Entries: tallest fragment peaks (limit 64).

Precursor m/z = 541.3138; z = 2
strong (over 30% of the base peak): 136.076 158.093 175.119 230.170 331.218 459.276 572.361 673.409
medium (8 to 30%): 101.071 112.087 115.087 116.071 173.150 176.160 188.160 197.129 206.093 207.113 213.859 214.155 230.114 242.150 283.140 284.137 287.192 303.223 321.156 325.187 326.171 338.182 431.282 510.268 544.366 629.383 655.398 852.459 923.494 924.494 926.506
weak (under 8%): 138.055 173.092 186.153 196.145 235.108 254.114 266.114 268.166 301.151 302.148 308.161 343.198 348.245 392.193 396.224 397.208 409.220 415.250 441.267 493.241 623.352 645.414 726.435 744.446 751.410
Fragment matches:
- 175.119: y1 +R
- 338.182: y2 +Y
- 409.220: y3 +A
- 510.268: y4 +T
- 623.352: y5 +I
- 751.410: y6 +Q
- 331.218: b1 +[TMT6plex]-T
- 459.276: b2 +Q
- 572.361: b3 +I
- 673.409: b4 +T
- 744.446: b5 +A
- 158.093: y1-NH3
- 321.156: y2-NH3
- 392.193: y3-NH3
- 493.241: y4-NH3
- 441.267: b2-H2O
- 655.398: b4-H2O
- 726.435: b5-H2O
- 303.223: a1
- 431.282: a2
- 544.366: a3
- 645.414: a4
- 173.092: int(TA)
- 207.113: int(AY-CO)
- 214.155: int(QI-CO)
- 235.108: int(AY)
- 242.150: int(QI)
- 325.187: int(QIT-H2O)
- 343.198: int(QIT)
- 101.071: immonium Q
- 112.087: immonium R-NH3
- 136.076: immonium Y
- 230.170: tag ion
Putative peptide: [TMT6plex]-TQITAYR
Confidence: 0.99
Chemical formula: C45[13C]4H81N12[15N]O14 | Monoisotopic mass: 1080.6130 Da | Error: -0.0 ppm | Bonds covered: 6 of 6 | Protein: ATP-dependent helicase brm (brm, P25439) | Protein positions: 184-190 | Precursor neutral mass: 1080.613 Da | Order not shown by the fragments: none

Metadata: The material is from Drosophila melanogaster. Experimental condition: material: whole embryos; time: 3-5 h after egg laying (post-MZT); extract: iPOND streptavidin pull-down of EdU-labelled nascent chromatin; multiplexed conditions: EdU pulse and thymidine chase replicates. The sample was digested using trypsin. Fragmentation | HCD.